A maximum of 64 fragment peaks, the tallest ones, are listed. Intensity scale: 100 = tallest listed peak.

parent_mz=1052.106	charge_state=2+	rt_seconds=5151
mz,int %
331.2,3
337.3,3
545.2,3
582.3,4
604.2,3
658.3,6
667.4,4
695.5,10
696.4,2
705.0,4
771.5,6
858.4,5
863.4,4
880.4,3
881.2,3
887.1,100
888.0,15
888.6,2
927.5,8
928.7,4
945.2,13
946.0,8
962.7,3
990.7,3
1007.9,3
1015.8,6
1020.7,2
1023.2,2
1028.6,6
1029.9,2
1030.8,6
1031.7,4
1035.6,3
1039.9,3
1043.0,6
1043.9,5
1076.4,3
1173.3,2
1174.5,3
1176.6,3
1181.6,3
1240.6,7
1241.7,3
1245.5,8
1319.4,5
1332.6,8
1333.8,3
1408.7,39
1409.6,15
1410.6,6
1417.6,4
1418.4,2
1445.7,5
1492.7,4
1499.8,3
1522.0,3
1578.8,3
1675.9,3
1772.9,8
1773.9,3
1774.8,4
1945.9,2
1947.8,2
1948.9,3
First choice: (+229.16)-TPPGIPAPSEPLLC(+125.05)K(+229.16) (0.99)
Mods: a TMT 6/10/11-plex tag on the N-terminus, N-ethylmaleimide on C14 and a TMT 6/10/11-plex tag on K15; Molecular formula: C91[13C]8H161N19[15N]2O26S; Backbone bonds with an ion: 8 of 14; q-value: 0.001; Source protein: RNA-binding motif, single-stranded-interacting protein 3 (Rbms3, Q8BWL5); Location: 202-216; Order not fixed by the main ion series: P6-A7, P8-E10, P11-L13, C14-K15
Identified fragments:
mz,ion
331.2,b1
582.3,b4
604.2,y2
667.4,a5
695.5,b5
696.4,b5 M+1
705.0,y10++
863.4,b7
887.1,y14++
927.5,y5
928.7,y5 M+1
1176.6,b10
1240.6,y8
1241.7,y8 M+1
1408.7,y10
1409.6,y10 M+1
1499.8,b13
1578.8,y12
1675.9,y13
1772.9,y14
1773.9,y14 M+1

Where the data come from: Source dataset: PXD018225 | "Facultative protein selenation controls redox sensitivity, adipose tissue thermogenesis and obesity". The biological material was derived from Mus musculus. The digesting enzyme was trypsin. Fragment spectra were generated by CID and measured on LTQ Orbitrap Velos. Expect fragment mass errors of up to 0.5 m/z.